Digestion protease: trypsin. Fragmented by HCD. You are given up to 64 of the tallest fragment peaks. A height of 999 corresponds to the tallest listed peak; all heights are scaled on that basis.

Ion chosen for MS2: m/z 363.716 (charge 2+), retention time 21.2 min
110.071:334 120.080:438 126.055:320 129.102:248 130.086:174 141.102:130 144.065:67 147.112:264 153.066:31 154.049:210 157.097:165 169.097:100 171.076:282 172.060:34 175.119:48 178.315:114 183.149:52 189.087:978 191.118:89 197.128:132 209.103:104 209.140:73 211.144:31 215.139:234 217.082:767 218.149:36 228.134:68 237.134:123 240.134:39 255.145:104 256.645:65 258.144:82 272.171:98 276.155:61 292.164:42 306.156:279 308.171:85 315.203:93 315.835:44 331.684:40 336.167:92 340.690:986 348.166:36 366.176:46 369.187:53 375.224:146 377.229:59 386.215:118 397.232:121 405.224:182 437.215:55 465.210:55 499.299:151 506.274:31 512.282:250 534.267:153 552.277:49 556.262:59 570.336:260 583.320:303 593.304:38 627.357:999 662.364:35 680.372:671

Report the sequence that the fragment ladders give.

Precursor record: m/z 363.716 | charge 2+ | neutral mass 725.417 Da.

y series | from C-terminus | start H2O + H+ (19.018):
y1 175.119: +156.101 = R
y2 272.171: +97.052 = P
y3 386.215: +114.044 = N
y4 499.299: +113.084 = L/I
y5 570.336: +71.037 = A
y6 627.357: +57.021 = G
What is left from the last y ion to MH+: 99.07 = V

Starting from a proton (1.007), the b series reads from the N-terminus:
b? 157.097: +156.090 = a mass that would fit R, or G + V
b? 228.134: +71.037 = A

The assignment is VGALNPR, and calculation gives its mass as 725.418 Da. The ladders do not distinguish L from I.

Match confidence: 99%
Peak assignments: y6+ at 627.357, y5+ at 570.336, a2+ at 129.102, b2+ at 157.097, y4+ at 499.299, y3+ at 386.215, y2-NH3+ at 255.145, y2+ at 272.171, b3+ at 228.134, y3-NH3+ at 369.187, y1+ at 175.119